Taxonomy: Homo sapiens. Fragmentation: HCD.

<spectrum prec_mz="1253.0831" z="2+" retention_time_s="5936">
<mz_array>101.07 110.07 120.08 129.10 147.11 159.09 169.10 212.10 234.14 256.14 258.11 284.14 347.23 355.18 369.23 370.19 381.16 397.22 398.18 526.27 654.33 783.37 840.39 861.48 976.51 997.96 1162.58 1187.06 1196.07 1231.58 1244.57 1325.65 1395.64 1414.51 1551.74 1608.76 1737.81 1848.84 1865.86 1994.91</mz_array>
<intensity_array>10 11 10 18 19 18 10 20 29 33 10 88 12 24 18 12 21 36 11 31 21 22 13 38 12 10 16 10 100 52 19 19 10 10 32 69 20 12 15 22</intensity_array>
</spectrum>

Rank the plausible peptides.
[Carbamyl]-APWIEQEGPEYWDRETQISK, near certain, 99%

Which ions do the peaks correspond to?
Imm-Q (101.07), y1-H2O (129.10), y1 (147.11), Imm-W (159.09), b2 (212.10), y2 (234.14), internal PW-CO (256.14), internal EQ (258.11), internal PW (284.14), y3 (347.23), a3 (370.19), internal PWI (397.22), b3 (398.18), internal PWIE (526.27), y10-H2O²⁺ (654.33), internal PWIEQE (783.37), y7 (861.48), y8 (976.51), y16²⁺ (997.96), y9 (1162.58), y19-H2O²⁺ (1187.06), y19²⁺ (1196.07), precursor-NH3²⁺ (1244.57), y10 (1325.65), y12 (1551.74), y13 (1608.76), y14 (1737.81), y15-NH3 (1848.84), y15 (1865.86), y16 (1994.91)

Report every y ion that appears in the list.
y1, y2, y3, y7, y8, y9, y10, y12, y13, y14, y15, y16 and y19.

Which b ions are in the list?
b2 and b3.